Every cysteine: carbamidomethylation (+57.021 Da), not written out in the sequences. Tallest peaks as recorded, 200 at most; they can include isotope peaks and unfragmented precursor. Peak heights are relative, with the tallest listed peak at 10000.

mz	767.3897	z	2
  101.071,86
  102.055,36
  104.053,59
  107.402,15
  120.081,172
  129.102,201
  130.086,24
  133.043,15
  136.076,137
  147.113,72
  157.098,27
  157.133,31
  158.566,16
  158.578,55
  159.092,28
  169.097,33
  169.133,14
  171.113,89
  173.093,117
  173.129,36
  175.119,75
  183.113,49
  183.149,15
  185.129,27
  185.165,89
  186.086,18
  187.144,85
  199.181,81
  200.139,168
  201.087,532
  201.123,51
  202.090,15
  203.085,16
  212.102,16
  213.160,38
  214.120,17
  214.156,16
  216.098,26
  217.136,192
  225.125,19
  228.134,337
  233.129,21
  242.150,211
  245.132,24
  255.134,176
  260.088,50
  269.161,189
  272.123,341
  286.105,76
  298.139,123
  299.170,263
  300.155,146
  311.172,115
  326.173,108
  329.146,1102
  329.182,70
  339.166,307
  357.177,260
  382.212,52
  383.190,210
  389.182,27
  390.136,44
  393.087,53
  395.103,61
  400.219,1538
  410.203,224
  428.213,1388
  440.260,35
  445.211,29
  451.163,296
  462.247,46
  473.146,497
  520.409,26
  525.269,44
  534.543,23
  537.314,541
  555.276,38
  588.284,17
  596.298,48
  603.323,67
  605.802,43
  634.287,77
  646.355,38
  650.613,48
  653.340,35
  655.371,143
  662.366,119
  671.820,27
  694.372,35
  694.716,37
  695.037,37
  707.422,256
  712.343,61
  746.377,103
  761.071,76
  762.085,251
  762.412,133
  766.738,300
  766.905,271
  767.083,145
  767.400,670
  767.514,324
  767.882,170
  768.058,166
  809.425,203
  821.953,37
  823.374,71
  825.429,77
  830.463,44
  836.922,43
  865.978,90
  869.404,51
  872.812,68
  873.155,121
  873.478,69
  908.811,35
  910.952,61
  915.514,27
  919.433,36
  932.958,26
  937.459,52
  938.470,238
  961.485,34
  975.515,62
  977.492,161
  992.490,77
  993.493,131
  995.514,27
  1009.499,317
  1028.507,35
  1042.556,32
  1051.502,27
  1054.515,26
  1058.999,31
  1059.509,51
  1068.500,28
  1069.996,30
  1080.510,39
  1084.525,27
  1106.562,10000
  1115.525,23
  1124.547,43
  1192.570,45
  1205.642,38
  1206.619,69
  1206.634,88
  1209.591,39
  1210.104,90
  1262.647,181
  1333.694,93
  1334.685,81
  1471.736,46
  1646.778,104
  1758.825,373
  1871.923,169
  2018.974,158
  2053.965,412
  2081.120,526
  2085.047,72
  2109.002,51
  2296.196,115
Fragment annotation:
| m/z | ion |
|---|---|
| 175.12 | y1 |
| 462.25 | y3 |
| 662.37 | y5 |
| 809.43 | y6 |
| 938.47 | y7 |
| 1009.50 | y8 |
| 1106.56 | y9 |
| 1205.64 | y10 |
| 603.32 | y10²⁺ |
| 1262.65 | y11 |
| 1333.69 | y12 |
| 201.09 | b2 |
| 272.12 | b3 |
| 329.15 | b4 |
| 428.21 | b5 |
| 525.27 | b6 |
| 596.30 | b7 |
| 445.21 | y3-NH3 |
| 992.49 | y8-NH3 |
| 410.20 | b5-H2O |
| 1054.52 | b11-H2O |
| 173.09 | a2 |
| 400.22 | a5 |
| 129.10 | int GV-CO |
| 157.10 | int GV |
| 169.10 | int PA |
| 173.13 | int SI-CO |
| 183.11 | int SI-H2O |
| 201.12 | int SI |
| 228.13 | int AGV |
| 298.14 | int PAE |
| 357.18 | int EAGV |
| 102.06 | imm(E) |
| 120.08 | imm(F) |
| 159.09 | imm(W) |
| 202.09 | b2 isotope |
Rank 1: AEAGVPAEFSIWTR, 99%
Modified residues: none
Mass error: +1.6 ppm
Cleavages seen: 10 of 13
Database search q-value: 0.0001
Protein: Filamin-A (FLNA, P21333)
Protein positions: 2251-2264
Residues the ladder does not order: A1-E2, S10-I11, W12-T13

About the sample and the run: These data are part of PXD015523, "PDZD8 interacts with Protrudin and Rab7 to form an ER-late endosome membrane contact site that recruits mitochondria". The sample derives from Homo sapiens. Sample details: strain: HCT116; material: cells; treatment: DSP crosslinking; extract: immunoprecipitation, on-bead tryptic digest. For digestion, trypsin was used. Instrument for these spectra: Q Exactive Plus. Peaks come from MaxQuant's processed lists, in which most multiply charged fragments are given as 1+.